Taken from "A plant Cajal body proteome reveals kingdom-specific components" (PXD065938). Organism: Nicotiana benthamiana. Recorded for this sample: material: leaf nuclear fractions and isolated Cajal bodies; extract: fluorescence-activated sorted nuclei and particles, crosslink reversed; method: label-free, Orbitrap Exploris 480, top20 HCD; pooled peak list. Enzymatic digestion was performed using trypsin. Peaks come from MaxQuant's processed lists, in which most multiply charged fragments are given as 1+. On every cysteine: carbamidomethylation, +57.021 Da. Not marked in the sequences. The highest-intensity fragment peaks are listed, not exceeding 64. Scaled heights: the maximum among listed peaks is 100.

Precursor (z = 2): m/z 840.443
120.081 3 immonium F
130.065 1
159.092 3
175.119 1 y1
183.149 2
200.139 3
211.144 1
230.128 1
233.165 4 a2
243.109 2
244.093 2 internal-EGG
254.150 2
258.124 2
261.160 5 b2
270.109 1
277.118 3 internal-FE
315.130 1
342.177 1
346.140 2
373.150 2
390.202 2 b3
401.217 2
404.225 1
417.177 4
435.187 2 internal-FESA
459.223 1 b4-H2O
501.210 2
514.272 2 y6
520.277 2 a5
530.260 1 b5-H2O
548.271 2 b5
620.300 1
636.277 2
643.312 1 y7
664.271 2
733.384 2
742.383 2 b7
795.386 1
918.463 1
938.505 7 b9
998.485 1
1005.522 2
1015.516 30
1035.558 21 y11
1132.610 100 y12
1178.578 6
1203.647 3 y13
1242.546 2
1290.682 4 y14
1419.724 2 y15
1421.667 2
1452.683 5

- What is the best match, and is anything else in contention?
  IFESAPPPVVEGGPAGR - confident, 99%

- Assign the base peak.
  The annotation at m/z 1132.610 is y12, which stands for the last 12 residues (PPPVVEGGPAGR), charge 1+.